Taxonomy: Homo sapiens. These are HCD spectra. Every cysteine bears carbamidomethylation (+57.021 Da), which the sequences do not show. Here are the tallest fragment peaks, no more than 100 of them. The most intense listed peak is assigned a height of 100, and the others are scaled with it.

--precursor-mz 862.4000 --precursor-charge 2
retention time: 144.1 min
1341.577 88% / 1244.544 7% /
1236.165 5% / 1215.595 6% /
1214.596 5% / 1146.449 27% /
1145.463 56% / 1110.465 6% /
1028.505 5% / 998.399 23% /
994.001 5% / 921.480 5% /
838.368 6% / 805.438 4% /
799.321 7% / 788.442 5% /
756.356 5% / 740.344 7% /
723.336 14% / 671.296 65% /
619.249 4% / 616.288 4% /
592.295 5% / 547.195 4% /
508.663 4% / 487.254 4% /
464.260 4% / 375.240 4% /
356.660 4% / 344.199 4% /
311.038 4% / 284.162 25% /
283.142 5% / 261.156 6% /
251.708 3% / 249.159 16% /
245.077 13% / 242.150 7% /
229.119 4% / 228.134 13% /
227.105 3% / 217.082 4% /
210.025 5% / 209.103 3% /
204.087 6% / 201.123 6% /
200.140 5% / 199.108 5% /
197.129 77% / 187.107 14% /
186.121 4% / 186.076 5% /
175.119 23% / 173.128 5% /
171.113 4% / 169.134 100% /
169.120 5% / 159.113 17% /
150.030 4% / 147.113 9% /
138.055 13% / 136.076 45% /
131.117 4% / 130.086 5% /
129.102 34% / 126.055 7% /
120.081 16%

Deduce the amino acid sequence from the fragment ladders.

The precursor has m/z 862.4000 and charge 2+, which gives a neutral mass of 1722.785 Da.

The y ions, taken from the C-terminus, build up from water plus a proton (19.018):
y1 147.113: +128.095 = K
y ion 261.156: +114.043 = perhaps N, or G + G
y ion 592.295: +331.139 = an open gap
y ion 723.336: +131.041 = M
y ion 838.368: +115.032 = D
y ion 998.399: +160.031 = C(+57.02)
y ion 1145.463: +147.064 = F
y ion 1244.544: +99.081 = V
y ion 1341.577: +97.033 = P
Between the last y ion and the whole peptide (MH+): 382.22 = an open gap

Reading from the N-terminal end, the b series starts at a proton (1.007):
b2 187.107: +186.100 = tentatively S + V, order unknown
b3 284.162: +97.055 = P

The complement of y 1341.577 lies 99.06 from b 284.162: V

These steps get as far as <186.100>PVPVFCDM<331.139><114.043>K, leaving the gaps open.

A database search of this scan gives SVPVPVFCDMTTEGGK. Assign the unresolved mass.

- SV: calculated 186.100, observed 186.100
- TTE: calculated 331.138, observed 331.139
- GG: calculated 114.043, observed 114.043
The whole peptide comes to 1722.796 Da, against 1722.785 measured.

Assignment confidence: 0.90
Peak annotations: 1341.58 -> y12, 671.30 -> y12++, 1145.46 -> y10, 129.10 -> y1-H2O, 284.16 -> b3, 998.40 -> y9, 159.11 -> a2, 120.08 -> F immonium, 187.11 -> b2, 723.34 -> y7, 147.11 -> y1, 1244.54 -> y11, 838.37 -> y8, 261.16 -> y3, 592.30 -> y6, 130.09 -> y1-NH3, 344.20 -> internal PVF